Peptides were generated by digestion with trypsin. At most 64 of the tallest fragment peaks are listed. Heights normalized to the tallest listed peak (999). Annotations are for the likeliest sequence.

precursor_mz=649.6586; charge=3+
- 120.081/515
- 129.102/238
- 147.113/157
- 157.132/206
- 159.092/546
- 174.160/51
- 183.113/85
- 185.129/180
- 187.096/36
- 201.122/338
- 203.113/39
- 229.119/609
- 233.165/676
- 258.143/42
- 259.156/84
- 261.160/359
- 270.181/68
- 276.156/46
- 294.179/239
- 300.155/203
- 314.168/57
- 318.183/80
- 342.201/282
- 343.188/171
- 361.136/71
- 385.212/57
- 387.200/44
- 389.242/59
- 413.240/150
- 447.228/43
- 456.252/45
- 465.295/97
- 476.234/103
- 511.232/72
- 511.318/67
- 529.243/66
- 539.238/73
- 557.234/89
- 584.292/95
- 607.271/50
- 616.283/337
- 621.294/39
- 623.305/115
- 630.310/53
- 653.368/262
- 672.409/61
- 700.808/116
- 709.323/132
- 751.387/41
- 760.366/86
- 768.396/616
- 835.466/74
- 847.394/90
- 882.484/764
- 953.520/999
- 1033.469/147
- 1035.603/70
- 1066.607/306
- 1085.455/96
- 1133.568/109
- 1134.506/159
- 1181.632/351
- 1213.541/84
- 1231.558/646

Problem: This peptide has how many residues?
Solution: 17 amino acid residues.

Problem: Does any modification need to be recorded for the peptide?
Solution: No modification to report.

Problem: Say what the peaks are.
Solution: 147.113 (y1); 276.156 (y2); 476.234 (y4); 623.305 (y5); 760.366 (y6); 847.394 (y7); 1134.506 (y10); 1231.558 (y11); 616.283 (y11^2); 709.323 (y12^2); 261.160 (b2); 129.102 (y1-H2O); 258.143 (y2-H2O); 1213.541 (y11-H2O); 700.808 (y12-NH3^2); 233.165 (a2); 270.181 (internal-LGV); 318.183 (internal-FLG); 120.081 (immonium F); 159.092 (immonium W)

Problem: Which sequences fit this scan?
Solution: IFLGVWPTDASHFAEEK [99%]

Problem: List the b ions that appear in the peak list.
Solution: b2.

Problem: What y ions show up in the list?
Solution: y1, y2, y4, y5, y6, y7, y10, y11 and y12.